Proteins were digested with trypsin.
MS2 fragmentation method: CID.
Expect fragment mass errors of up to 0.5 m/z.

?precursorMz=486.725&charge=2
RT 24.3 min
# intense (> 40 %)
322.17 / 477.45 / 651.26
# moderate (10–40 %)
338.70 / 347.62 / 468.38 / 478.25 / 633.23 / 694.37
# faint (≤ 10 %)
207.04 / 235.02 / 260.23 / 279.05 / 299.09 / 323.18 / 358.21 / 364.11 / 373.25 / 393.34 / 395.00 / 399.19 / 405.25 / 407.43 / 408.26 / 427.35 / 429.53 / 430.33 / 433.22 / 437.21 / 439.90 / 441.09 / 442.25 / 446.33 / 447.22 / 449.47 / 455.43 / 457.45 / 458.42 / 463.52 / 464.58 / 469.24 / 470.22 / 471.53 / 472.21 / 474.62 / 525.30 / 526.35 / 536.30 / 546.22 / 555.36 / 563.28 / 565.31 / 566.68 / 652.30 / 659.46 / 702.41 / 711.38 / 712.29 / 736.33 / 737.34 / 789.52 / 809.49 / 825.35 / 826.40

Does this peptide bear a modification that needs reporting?
None.

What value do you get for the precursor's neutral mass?
971.435 Da, from (m/z − 1.00728) × 2.

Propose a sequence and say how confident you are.
YDEKDFR
P(correct): 0.98
Runners-up: none in contention

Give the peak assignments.
322.17 = y2; 437.21 = y3; 565.31 = y4; 694.37 = y5; 347.62 = y5 2+; 279.05 = b2; 536.30 = b4; 651.26 = b5; 338.70 = y5-H2O 2+; 633.23 = b5-H2O; 477.45 = precursor-H2O 2+; 652.30 = b5 13C

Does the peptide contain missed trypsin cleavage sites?
missed=1; after K4.

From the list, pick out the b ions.
b2, b4 and b5.

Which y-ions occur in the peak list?
y2, y3, y4 and y5.

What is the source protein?
Carboxypeptidase 1 (ypwA, P50848), residues 251 to 257.